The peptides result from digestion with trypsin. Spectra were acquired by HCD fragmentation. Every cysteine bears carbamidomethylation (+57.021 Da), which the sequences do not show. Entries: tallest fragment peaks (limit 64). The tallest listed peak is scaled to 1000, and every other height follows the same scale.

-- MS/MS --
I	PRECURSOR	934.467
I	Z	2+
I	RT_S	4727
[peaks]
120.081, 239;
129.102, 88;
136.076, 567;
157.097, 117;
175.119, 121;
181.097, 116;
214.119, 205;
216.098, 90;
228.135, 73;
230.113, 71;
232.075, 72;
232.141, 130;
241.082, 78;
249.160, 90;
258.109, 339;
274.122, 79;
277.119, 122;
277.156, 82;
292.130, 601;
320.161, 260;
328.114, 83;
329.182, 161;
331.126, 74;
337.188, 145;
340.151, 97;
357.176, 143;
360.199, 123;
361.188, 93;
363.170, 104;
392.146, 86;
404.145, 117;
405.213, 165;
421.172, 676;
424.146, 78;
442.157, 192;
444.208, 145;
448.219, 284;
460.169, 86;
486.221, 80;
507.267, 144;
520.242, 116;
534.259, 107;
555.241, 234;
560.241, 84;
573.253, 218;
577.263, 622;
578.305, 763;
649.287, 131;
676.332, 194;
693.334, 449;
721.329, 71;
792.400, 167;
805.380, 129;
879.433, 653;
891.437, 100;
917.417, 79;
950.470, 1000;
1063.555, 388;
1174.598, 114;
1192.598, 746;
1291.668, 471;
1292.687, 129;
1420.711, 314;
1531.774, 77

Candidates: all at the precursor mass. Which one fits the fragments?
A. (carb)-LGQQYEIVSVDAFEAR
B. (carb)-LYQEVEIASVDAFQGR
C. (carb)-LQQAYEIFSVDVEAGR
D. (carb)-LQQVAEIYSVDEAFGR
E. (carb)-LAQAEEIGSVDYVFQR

Choose B, (carb)-LYQEVEIASVDAFQGR.

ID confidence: confident, 99%
Fragment ions: 120.081 immonium F | 129.102 a_1 | 136.076 immonium Y | 157.097 b_1 | 175.119 y_1 | 230.113 int(QE-CO) | 232.141 y_2 | 258.109 int(QE) | 292.130 int(YQ) | 320.161 b_2 | 357.176 int(QEV) | 360.199 y_3 | 421.172 int(YQE) | 448.219 b_3 | 486.221 int(QEVE) | 507.267 y_4 | 520.242 int(YQEV) | 560.241 b_4-NH3 | 577.263 b_4 | 578.305 y_5 | 676.332 b_5 | 693.334 y_6 | 792.400 y_7 | 805.380 b_6 | 879.433 y_8 | 950.470 y_9 | 1063.555 y_10 | 1192.598 y_11 | 1291.668 y_12 | 1420.711 y_13